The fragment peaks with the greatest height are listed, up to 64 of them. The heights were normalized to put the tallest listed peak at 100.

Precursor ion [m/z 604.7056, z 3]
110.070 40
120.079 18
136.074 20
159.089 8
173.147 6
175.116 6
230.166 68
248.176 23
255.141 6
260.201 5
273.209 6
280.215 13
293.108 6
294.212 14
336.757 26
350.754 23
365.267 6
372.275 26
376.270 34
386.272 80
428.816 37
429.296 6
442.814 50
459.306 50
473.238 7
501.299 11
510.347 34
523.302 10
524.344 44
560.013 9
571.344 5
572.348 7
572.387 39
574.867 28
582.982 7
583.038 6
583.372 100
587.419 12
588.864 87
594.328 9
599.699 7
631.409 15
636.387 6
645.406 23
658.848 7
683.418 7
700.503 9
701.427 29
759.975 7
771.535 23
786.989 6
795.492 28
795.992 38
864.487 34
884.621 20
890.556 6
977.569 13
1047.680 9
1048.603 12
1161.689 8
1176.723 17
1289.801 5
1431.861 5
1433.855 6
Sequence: [+229.1629]-K[+229.1629]IALYELM[+15.9949]K[+229.1629] 0.99
Calculated mass: 1811.1199 Da; Backbone bonds with an ion: 8 of 8; From protein: CLIP-associating protein 2 (Clasp2, Q8BRT1)
Interpreted peaks:
110.070 40 ?
120.079 18 ?
136.074 20 imm Y
159.089 8 ?
173.147 6 ?
175.116 6 ?
230.166 68 tag ion
248.176 23 ?
255.141 6 ?
260.201 5 ?
273.209 6 ?
280.215 13 ?
293.108 6 ?
294.212 14 b1²⁺
336.757 26 ?
350.754 23 b2²⁺
365.267 6 ?
372.275 26 ?
376.270 34 y1
386.272 80 b3²⁺
428.816 37 ?
429.296 6 ?
442.814 50 b4²⁺
459.306 50 y2-CH4SO
473.238 7 ?
501.299 11 ?
510.347 34 ?
523.302 10 y2
524.344 44 b5²⁺
560.013 9 ?
571.344 5 ?
572.348 7 ?
572.387 39 y3-CH4SO
574.867 28 ?
582.982 7 ?
583.038 6 ?
583.372 100 precursor-CH4SO³⁺
587.419 12 b1
588.864 87 b6²⁺
594.328 9 ?
599.699 7 ?
631.409 15 ?
636.387 6 y3
645.406 23 b7²⁺
658.848 7 ?
683.418 7 ?
700.503 9 b2
701.427 29 y4-CH4SO
759.975 7 ?
771.535 23 b3
786.989 6 ?
795.492 28 ?
795.992 38 ?
864.487 34 y5-CH4SO
884.621 20 b4
890.556 6 ?
977.569 13 y6-CH4SO
1047.680 9 b5
1048.603 12 y7-CH4SO
1161.689 8 y8-CH4SO
1176.723 17 b6
1289.801 5 b7
1431.861 5 ?
1433.855 6 ?

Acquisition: Taxonomy: Mus musculus. The peptides come from proteins digested with trypsin. Peptides were fragmented with HCD and the spectra were recorded on Orbitrap Exploris 240.